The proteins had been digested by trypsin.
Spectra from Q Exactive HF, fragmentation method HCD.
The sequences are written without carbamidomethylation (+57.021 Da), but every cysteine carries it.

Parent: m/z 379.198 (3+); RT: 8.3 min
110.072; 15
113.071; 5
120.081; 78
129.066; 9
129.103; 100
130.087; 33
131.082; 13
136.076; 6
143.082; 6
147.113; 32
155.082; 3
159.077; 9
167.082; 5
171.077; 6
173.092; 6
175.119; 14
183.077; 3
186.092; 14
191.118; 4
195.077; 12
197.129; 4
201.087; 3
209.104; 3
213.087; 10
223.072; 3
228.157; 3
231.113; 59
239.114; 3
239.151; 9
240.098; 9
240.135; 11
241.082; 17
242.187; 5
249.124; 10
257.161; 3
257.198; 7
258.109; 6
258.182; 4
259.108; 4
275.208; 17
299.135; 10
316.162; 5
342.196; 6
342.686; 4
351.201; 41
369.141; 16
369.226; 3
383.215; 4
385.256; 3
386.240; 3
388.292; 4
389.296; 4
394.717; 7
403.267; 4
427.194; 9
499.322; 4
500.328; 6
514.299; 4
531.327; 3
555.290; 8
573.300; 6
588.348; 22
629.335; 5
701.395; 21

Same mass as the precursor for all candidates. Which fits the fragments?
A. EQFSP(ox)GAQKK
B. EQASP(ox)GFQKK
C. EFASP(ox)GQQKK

Answer: C
Matching the b and y ions to the spectrum gives 5 for A, 4 for B and 8 for C.

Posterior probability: 0.90
Labelled peaks: 120.081: F immonium; 129.103: y1-H2O; 130.087: y1-NH3; 147.113: y1; 240.098: int SP(ox)G-H2O; 249.124: a2; 257.198: y2-H2O; 258.109: int SP(ox)G; 258.182: y2-NH3; 259.108: b2-H2O; 275.208: y2; 299.135: int P(ox)GQ; 342.686: y6-NH3++; 351.201: y6++; 385.256: y3-H2O; 386.240: y3-NH3; 394.717: y7++; 403.267: y3; 427.194: int P(ox)GQQ; 514.299: y4-NH3; 531.327: y4; 555.290: int P(ox)GQQK; 588.348: y5; 701.395: y6